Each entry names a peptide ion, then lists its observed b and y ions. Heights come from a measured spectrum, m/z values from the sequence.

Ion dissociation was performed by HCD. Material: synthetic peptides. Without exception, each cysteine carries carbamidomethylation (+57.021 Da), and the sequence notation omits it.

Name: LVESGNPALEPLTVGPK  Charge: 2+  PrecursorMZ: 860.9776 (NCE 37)
{400.255, 100} "y4"
{711.440, 58} "y7"
{1121.656, 35} "y11"
{301.187, 34} "y3"
{147.113, 29} "y1"
{213.160, 27} "b2"
{501.303, 18} "y5"
{840.483, 17} "y8"
{953.567, 16} "y9"
{342.202, 10} "b3"
{244.166, 9} "y2"
{1024.604, 8} "y10"

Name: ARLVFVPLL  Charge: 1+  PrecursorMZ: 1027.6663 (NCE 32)
{686.435, 100} "b6"
{342.239, 80} "y3"
{587.366, 62} "b5"
{228.146, 26} "b2"
{441.307, 22} "y4"
{440.298, 21} "b4"
{341.230, 18} "b3"
{245.186, 12} "y2"

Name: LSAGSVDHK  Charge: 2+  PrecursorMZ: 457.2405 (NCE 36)
{284.172, 100} "y2"
{800.390, 67} "y8"
{642.321, 53} "y6"
{713.358, 50} "y7"
{201.123, 32} "b2"
{399.199, 30} "y3"
{585.299, 16} "y5"
{147.113, 15} "y1"
{498.267, 12} "y4"
{321.664, 8} "y6++"
{357.182, 7} "y7++"
{400.698, 7} "y8++"
{384.188, 4} "b8++"